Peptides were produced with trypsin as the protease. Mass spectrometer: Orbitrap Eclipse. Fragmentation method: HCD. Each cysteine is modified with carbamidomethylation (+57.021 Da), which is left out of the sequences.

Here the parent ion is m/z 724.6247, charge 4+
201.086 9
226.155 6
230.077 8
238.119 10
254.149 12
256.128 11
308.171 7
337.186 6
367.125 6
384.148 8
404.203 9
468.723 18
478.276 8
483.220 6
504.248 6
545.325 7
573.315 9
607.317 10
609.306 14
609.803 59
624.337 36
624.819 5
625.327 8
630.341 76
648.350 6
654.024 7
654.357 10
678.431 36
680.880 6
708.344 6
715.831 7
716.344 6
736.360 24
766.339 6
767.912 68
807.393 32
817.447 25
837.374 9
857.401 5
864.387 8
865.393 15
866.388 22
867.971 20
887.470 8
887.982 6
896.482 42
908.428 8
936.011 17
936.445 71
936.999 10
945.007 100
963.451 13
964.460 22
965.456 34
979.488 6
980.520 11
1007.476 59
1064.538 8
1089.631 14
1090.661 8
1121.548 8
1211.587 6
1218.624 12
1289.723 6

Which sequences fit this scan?
  VAHGLEEAEAPGTVSSAAEGPKEPPVLPR (almost certain, 99%)

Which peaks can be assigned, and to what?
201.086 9 internal EA
226.155 6 internal PK
230.077 8 ?
238.119 10 internal PGT-H2O
254.149 12 ?
256.128 11 internal PGT
308.171 7 b(3)
337.186 6 ?
367.125 6 ?
384.148 8 ?
404.203 9 b(8)²⁺
468.723 18 b(9)²⁺
478.276 8 b(5)
483.220 6 ?
504.248 6 ?
545.325 7 y(10)²⁺
573.315 9 ?
607.317 10 b(6)
609.306 14 ?
609.803 59 ?
624.337 36 ?
624.819 5 ?
625.327 8 ?
630.341 76 y(19)³⁺
648.350 6 ?
654.024 7 y(20)³⁺
654.357 10 y(20)³⁺ 13C
678.431 36 y(6)
680.880 6 y(13)²⁺
708.344 6 ?
715.831 7 ?
716.344 6 ?
736.360 24 b(7)
766.339 6 ?
767.912 68 y(15)²⁺
807.393 32 b(8)
817.447 25 y(16)²⁺
837.374 9 ?
857.401 5 ?
864.387 8 ?
865.393 15 ?
866.388 22 ?
867.971 20 y(17)²⁺
887.470 8 y(18)-H2O²⁺
887.982 6 ?
896.482 42 y(18)²⁺
908.428 8 ?
936.011 17 y(19)-H2O²⁺
936.445 71 b(9)
936.999 10 ?
945.007 100 y(19)²⁺
963.451 13 ?
964.460 22 ?
965.456 34 ?
979.488 6 a(10)
980.520 11 y(20)²⁺
1007.476 59 b(10)
1064.538 8 ?
1089.631 14 y(10)
1090.661 8 ?
1121.548 8 ?
1211.587 6 ?
1218.624 12 ?
1289.723 6 y(12)

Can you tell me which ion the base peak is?
The peak at m/z 945.007 is the ion y(19)²⁺, which here means the last 19 residues (PGTVSSAAEGPKEPPVLPR), charge 2+.